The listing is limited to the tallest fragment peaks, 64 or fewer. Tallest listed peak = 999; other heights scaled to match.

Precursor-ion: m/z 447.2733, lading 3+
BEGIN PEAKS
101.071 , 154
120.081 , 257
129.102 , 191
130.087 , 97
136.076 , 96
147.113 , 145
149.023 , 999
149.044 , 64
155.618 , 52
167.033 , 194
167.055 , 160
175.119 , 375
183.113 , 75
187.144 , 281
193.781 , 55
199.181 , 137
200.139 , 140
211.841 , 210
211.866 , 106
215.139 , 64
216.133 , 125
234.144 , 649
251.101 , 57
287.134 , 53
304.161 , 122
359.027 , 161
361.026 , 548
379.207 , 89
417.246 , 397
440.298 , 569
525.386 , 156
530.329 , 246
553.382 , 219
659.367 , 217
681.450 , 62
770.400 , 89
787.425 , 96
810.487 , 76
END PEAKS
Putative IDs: {"RLLGLQEIIER": "high"}
Error: -0.2 ppm | Share of listed intensity explained: 36% | Cleavages seen: 7 of 10 | Protein: Signal transduction histidine-protein kinase/phosphatase DegS (degS, P13799) | Location: 124-134 | Protein's organism: Bacillus subtilis | Observed mass: 1338.798 Da | Order not fixed by the main ion series: R1-G4
Annotated peaks: 101.07 [imm(Q)] | 175.12 [y1] | 287.13 [y2-NH3] | 304.16 [y2] | 417.25 [y3] | 440.30 [b4] | 525.39 [a5] | 530.33 [y4] | 553.38 [b5] | 659.37 [y5] | 770.40 [y6-NH3] | 787.43 [y6] | 810.49 [b7]

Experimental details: Organism(s): Bacillus subtilis subsp. subtilis str. 168. Sample conditions: strain: 168. Digestion: trypsin. For these measurements the instrument was Q Exactive.